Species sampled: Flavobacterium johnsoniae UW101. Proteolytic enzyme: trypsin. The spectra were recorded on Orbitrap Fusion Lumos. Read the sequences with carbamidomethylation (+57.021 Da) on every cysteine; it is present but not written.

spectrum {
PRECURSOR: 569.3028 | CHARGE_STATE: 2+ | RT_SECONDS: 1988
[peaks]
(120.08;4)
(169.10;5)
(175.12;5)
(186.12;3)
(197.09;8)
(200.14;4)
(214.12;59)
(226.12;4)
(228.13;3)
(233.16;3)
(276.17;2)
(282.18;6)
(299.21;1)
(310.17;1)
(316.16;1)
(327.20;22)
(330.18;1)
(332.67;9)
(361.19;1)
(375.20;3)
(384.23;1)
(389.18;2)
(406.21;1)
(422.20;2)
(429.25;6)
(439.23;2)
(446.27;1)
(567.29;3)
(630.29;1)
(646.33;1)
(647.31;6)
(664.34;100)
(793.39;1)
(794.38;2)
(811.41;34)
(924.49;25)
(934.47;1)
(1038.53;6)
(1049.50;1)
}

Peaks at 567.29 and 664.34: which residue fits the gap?
Difference 97.05, in line with proline (P) (residue mass 97.05).

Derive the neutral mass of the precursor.
1136.591 Da, where the mass equals 2 times (m/z − 1.00728).

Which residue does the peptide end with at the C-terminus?
Arginine, symbol R.

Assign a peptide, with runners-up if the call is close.
VNLFPQYTR
Confidence: 99%
Other contenders: none

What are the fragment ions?
120.08 is F immonium; 175.12 is y1; 186.12 is a2; 197.09 is b2-NH3; 200.14 is int(NL-CO); 214.12 is b2; 226.12 is int(PQ); 228.13 is int(NL); 276.17 is y2; 299.21 is a3; 310.17 is b3-NH3; 327.20 is b3; 332.67 is y5²⁺; 375.20 is int(NLF); 389.18 is int(PQY); 406.21 is y6²⁺; 422.20 is y3-NH3; 439.23 is y3; 567.29 is y4; 646.33 is y5-H2O; 647.31 is y5-NH3; 664.34 is y5; 793.39 is y6-H2O; 794.38 is y6-NH3; 811.41 is y6; 924.49 is y7; 1038.53 is y8

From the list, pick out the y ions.
y1, y2, y3, y4, y5, y6, y7 and y8.

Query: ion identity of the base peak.
m/z 664.34 is y5: the last 5 residues (PQYTR), charge 1+.